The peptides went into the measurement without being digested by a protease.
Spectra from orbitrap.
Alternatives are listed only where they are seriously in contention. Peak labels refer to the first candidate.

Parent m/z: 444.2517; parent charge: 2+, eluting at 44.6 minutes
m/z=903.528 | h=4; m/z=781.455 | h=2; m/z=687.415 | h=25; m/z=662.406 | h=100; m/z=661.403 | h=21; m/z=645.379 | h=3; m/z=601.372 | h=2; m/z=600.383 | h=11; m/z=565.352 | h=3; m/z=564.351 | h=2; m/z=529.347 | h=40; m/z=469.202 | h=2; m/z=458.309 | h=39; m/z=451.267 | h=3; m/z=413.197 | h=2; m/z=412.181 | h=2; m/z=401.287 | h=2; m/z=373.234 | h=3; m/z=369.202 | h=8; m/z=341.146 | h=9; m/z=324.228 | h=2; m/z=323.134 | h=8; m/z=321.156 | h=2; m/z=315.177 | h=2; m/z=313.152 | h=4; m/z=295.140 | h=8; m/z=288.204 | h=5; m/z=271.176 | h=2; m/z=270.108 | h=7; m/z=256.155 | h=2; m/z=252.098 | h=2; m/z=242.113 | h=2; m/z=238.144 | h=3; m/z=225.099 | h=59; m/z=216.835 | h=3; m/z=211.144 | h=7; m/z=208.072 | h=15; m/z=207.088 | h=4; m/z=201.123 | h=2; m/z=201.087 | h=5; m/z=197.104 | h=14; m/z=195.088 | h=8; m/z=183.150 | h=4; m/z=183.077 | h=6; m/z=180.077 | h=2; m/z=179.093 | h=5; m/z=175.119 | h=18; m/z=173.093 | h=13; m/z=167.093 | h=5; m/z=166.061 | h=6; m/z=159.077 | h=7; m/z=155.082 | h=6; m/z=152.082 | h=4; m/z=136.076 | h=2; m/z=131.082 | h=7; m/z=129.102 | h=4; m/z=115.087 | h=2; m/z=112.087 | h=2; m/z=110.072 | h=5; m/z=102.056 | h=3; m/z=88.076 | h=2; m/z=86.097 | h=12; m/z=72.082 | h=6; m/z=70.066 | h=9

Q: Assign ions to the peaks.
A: y1 +R (175.119), y2 +I (288.204), y3 +L (401.287), y4 +G (458.309), y5 +A (529.347), y6 +A (600.383), y7 +S (687.415), b2 +EA (201.087), y2-NH3 (271.176), b2-H2O (183.077), b3-H2O (270.108), b4-H2O (341.146), b5-H2O (412.181), b6-H2O (469.202), a1 (102.056), a2 (173.093), imm(L/I) (86.097), imm(R-NH3) (112.087)

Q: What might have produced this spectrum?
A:
  EASAAGLIR, almost certain, 99%